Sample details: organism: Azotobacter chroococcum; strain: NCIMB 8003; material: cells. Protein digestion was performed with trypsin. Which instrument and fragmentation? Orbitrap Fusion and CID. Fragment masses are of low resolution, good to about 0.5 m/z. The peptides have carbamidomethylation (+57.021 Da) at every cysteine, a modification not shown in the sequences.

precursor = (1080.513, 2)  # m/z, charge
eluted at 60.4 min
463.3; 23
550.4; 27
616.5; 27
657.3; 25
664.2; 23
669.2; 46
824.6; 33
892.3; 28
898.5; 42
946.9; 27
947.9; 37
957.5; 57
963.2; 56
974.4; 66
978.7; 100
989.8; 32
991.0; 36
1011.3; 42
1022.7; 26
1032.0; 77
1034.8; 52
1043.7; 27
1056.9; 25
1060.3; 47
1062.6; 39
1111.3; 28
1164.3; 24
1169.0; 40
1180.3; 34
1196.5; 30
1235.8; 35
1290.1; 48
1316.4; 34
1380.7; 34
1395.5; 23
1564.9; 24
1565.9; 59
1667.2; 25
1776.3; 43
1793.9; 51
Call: AFEERYEYYEALTQYGK
Estimated probability: 0.90
Lower-ranked matches: none in contention
PTMs: none; Chemical formula: C100H138N22O32; Bonds covered: 4 of 16; Order not fixed by the main ion series: A1-E7, Y8-E10, A11-L12, T13-Q14, Y15-K17
Peak identities:
| m/z | ion |
|---|---|
| 1235.8 | y_10 |
| 1380.7 | b_10 |
| 1564.9 | b_12 |
| 1793.9 | b_14 |
| 616.5 | b_5-NH3 |